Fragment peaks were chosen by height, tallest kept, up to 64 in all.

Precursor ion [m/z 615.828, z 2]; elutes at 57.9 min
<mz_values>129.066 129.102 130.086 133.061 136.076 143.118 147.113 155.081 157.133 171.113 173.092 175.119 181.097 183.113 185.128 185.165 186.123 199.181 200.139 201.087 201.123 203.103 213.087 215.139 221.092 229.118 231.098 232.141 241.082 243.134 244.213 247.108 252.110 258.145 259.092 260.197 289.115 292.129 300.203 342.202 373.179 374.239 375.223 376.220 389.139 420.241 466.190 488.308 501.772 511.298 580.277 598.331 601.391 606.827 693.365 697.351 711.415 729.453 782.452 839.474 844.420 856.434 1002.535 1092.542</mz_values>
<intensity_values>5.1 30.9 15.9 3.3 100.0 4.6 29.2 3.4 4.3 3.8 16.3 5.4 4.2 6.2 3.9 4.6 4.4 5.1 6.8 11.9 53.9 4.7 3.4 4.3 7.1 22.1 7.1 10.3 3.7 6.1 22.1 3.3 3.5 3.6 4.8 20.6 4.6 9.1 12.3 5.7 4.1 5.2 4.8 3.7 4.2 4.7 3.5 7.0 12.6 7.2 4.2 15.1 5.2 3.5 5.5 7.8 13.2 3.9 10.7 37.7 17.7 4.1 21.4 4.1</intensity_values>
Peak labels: y1 = 147.113; y2 = 260.197; y3 = 374.239; y4 = 511.298; y5 = 598.331; y6 = 711.415; y7 = 782.452; y8 = 839.474; y8^2 = 420.241; y9 = 1002.535; y9^2 = 501.772; b2 = 229.118; y1-H2O = 129.102; y1-NH3 = 130.086; a2 = 201.123; parent-H2O^2 = 606.827; GA internal = 129.066; AL-CO internal = 157.133; AL internal = 185.128; YG internal = 221.092; HN internal = 252.110; YGA internal = 292.129; Y immonium = 136.076
Proposed sequence: DLYGALSHNIK
Est. probability: 99%
Other contenders: none close
Elemental formula: C55H87N15O17
Calculated mass: 1229.6404 Da
Intensity explained: 63%
Cleavages seen: 9 of 10
Stretches of unproven order: D1-L2

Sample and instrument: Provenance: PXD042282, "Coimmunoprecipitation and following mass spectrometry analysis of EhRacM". Sample origin: Entamoeba histolytica HM-1:IMSS. Sample details: strain: HM-1:IMSS; material: trophozoites; genotype: HA-EhRacM overexpression; treatment: DSP crosslinking; medium: BIS medium; extract: anti-HA co-immunoprecipitation eluate. Enzyme: trypsin. Analysis was carried out on Orbitrap Fusion Lumos.